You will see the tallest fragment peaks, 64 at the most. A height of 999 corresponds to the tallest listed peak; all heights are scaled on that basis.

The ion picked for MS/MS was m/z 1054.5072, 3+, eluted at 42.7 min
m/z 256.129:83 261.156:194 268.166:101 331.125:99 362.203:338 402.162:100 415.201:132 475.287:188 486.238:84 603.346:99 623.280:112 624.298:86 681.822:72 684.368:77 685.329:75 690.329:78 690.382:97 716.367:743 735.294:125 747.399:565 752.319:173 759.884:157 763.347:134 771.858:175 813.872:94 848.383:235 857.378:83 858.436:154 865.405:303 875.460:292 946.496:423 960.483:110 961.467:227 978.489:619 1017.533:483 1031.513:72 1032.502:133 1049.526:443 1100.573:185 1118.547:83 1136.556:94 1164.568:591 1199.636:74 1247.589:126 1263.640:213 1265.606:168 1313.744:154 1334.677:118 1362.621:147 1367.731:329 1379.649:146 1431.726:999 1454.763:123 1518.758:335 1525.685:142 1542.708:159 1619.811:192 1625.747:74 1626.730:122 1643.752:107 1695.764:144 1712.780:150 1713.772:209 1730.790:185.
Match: QEDHIELIASENYTSPAVM[+15.9949]AAQGSQLTNK
Reliability: very high
Modified residues: oxidation on M19 | Elemental formula: C133H213N37O50S | Intensity explained: 97% | Bonds covered: 23 of 28 | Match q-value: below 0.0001 | Protein match: Serine hydroxymethyltransferase (glyA, Q0K7W0) | Measured neutral mass: 3160.500 Da
Assigned peaks: 261.156 [y2] | 362.203 [y3] | 475.287 [y4] | 603.346 [y5] | 690.382 [y6] | 747.399 [y7] | 875.460 [y8] | 946.496 [y9] | 1017.533 [y10] | 1164.568 [y11] | 1263.640 [y12] | 1334.677 [y13] | 1431.726 [y14] | 716.367 [y14^2] | 1518.758 [y15] | 759.884 [y15^2] | 1619.811 [y16] | 623.280 [b5] | 752.319 [b6] | 865.405 [b7] | 978.489 [b8] | 1049.526 [b9] | 1136.556 [b10] | 1265.606 [b11] | 1379.649 [b12] | 690.329 [b12^2] | 1542.708 [b13] | 771.858 [b13^2] | 1643.752 [b14] | 1730.790 [b15] | 858.436 [y8-NH3] | 1100.573 [y11-CH4SO] | 1199.636 [y12-CH4SO] | 1367.731 [y14-CH4SO] | 684.368 [y14-CH4SO^2] | 1454.763 [y15-CH4SO] | 735.294 [b6-NH3] | 848.383 [b7-NH3] | 960.483 [b8-H2O] | 961.467 [b8-NH3] | 1031.513 [b9-H2O] | 1032.502 [b9-NH3] | 1118.547 [b10-H2O] | 1247.589 [b11-H2O] | 624.298 [b11-H2O^2] | 1362.621 [b12-NH3] | 1525.685 [b13-NH3] | 763.347 [b13-NH3^2] | 1625.747 [b14-H2O] | 1626.730 [b14-NH3] | 813.872 [b14-NH3^2] | 1712.780 [b15-H2O] | 1713.772 [b15-NH3] | 857.378 [b15-NH3^2] | 256.129 [internal-SPA] | 268.166 [internal-PAV] | 331.125 [internal-SEN] | 402.162 [internal-ASEN] | 415.201 [internal-PAVM[+15.9949]] | 486.238 [internal-PAVM[+15.9949]A]

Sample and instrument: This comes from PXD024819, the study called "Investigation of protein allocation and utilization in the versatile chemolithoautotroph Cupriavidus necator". The sample material stems from Cupriavidus necator H16. Sample details: strain: H16 (DSM 428); genome: GCA_000009285.2; material: whole cells; setting: chemostat steady state; medium: minimal medium, ammonium limitation (fructose carbon source); dilution rate: 0.25 per hour. The digesting enzyme was trypsin. The fragmentation method was HCD, and the measurements were made on Q Exactive HF.